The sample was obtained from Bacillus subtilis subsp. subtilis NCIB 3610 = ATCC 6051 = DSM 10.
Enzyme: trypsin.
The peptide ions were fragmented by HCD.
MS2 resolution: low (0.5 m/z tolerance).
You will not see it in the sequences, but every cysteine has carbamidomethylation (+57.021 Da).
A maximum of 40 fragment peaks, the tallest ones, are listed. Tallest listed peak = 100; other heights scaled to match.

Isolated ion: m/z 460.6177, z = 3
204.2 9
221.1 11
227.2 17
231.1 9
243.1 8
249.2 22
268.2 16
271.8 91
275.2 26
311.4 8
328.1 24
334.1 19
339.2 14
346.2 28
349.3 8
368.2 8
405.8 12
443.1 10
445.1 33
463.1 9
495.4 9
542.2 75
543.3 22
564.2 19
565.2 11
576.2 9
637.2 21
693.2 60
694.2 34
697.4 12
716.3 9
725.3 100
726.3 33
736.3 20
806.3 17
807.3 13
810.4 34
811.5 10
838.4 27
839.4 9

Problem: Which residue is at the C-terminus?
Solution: It is lysine (K).

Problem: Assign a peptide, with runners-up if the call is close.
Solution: IIRDIGGIPGIAGK
Certainty: 99%

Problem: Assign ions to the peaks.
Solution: y2 204.2, y3 275.2, y5 445.1, y6 542.2, y6++ 271.8, y7++ 328.1, b2 227.2, b7 725.3, b8 838.4, y6 isotope 543.3, b7 isotope 726.3, b8 isotope 839.4